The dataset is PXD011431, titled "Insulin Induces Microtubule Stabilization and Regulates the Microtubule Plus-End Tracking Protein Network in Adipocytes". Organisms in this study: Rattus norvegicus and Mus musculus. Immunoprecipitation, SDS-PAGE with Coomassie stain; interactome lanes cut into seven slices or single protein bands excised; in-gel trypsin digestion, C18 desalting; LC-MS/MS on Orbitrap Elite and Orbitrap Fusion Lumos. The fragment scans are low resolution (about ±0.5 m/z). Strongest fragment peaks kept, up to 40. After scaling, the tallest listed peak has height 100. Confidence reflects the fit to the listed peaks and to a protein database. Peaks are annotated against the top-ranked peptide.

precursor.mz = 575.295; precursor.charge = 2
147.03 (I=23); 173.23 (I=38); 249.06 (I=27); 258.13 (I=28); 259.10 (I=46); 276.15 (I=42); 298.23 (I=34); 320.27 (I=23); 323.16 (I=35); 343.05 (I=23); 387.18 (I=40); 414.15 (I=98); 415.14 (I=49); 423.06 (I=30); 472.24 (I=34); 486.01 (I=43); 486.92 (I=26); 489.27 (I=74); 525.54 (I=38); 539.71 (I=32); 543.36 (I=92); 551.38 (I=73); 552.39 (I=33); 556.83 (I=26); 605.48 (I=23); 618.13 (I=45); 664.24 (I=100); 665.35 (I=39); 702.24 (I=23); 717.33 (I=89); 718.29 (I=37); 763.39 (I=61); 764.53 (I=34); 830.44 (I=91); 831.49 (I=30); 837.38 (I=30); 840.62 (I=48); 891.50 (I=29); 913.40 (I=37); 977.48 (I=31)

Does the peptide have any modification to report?
Yes, this peptide carries oxidation on M3.

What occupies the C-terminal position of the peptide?
K = lysine.

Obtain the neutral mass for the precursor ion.
Multiplying (m/z − 1.00728) by 2 gives a neutral mass of 1148.575 Da.

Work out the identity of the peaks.
147.03 y(1), 276.15 y(2), 489.27 y(4), 618.13 y(5), 717.33 y(6), 830.44 y(7), 977.48 y(8), 539.71 y(9)(2+), 320.27 b(3), 258.13 y(2)-18, 718.29 y(6) isotope, 831.49 y(7) isotope

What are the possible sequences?
ATM(+15.99)LVENVEK
Reliability: high

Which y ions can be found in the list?
y1, y2, y4, y5, y6, y7, y8 and y9.

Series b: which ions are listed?
b3.